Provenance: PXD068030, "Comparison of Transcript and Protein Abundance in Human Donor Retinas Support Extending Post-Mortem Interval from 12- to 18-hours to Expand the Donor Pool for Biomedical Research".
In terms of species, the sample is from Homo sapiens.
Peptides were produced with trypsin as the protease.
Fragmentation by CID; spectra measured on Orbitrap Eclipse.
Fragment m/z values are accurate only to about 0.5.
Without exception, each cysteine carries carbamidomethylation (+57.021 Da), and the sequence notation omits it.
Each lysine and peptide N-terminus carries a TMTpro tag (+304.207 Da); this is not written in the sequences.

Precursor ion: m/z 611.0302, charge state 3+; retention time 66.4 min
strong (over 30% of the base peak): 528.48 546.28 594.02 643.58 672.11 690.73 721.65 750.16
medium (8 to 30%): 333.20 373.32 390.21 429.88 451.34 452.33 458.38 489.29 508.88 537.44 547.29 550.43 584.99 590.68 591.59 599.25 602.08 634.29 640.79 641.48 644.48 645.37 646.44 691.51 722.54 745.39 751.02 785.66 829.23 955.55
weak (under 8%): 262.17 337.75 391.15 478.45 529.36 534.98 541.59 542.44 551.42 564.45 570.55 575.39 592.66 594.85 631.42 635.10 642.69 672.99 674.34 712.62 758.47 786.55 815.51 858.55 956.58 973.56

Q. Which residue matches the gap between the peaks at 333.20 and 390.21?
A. Here the gap is 57.01, a match for glycine (G) with its residue mass of 57.02.

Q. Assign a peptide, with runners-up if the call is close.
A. AAGAVALGTGLVGVGASR
Certainty: 99%

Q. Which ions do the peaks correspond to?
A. {"262.17": "y2", "333.20": "y3", "390.21": "y4", "391.15": "y4+i", "489.29": "y5", "508.88": "b9^2", "528.48": "b10-H2O^2", "537.44": "b10^2", "546.28": "y6", "547.29": "y6+i", "575.39": "b4", "584.99": "b11-H2O^2", "594.02": "b11^2", "643.58": "b12^2", "645.37": "y7", "672.11": "b13^2", "674.34": "b5", "712.62": "b14-H2O^2", "721.65": "b14^2", "745.39": "b6", "750.16": "b15^2", "758.47": "y8", "785.66": "b16^2", "815.51": "y9", "829.23": "b17^2", "858.55": "b7", "955.55": "y11-H2O", "956.58": "y11-H2O+i", "973.56": "y11"}

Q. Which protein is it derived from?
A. Rod outer segment membrane protein 1 (ROM1, Q03395), residues 68 to 85.

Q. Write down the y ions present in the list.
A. y2, y3, y4, y5, y6, y7, y8, y9 and y11.

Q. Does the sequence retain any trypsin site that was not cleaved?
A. None.